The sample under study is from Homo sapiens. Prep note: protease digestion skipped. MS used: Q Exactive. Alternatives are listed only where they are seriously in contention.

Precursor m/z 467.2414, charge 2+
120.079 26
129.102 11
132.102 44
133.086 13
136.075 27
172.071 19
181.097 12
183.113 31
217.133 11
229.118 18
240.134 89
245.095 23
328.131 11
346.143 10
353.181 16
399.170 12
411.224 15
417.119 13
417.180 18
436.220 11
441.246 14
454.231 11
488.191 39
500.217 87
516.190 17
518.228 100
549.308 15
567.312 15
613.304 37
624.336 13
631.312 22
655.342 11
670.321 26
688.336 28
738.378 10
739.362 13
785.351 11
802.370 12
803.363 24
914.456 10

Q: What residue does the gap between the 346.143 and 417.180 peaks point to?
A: Observed difference: 71.037. Matching residue: alanine (A). Residue mass: 71.037.

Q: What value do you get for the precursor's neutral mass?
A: Result 932.468 Da; calc: (m/z − 1.00728) × 2.

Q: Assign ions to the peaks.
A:
132.102 → y1
245.095 → b2
346.143 → b3
417.180 → b4
518.228 → b5
631.312 → b6
688.336 → b7
802.370 → b8
229.118 → y2-NH3
181.097 → b2-CH4SO
328.131 → b3-H2O
353.181 → b4-CH4SO
399.170 → b4-H2O
454.231 → b5-CH4SO
500.217 → b5-H2O
567.312 → b6-CH4SO
613.304 → b6-H2O
624.336 → b7-CH4SO
670.321 → b7-H2O
738.378 → b8-CH4SO
785.351 → b8-NH3
172.071 → int GN

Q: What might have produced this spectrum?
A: M[Oxidation]PTATLGNL (prob. 0.98)

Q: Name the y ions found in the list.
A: y1.

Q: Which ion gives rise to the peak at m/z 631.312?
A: m/z: 631.312 | Ion: b6 | Description: the first 6 residues (MPTATL), charge 1+

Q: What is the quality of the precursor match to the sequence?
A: The calculated value is m/z 467.2391, and the resulting error is +4.8 ppm.

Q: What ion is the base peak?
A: The annotation at m/z 518.228 is b5, which stands for the first 5 residues (MPTAT), charge 1+.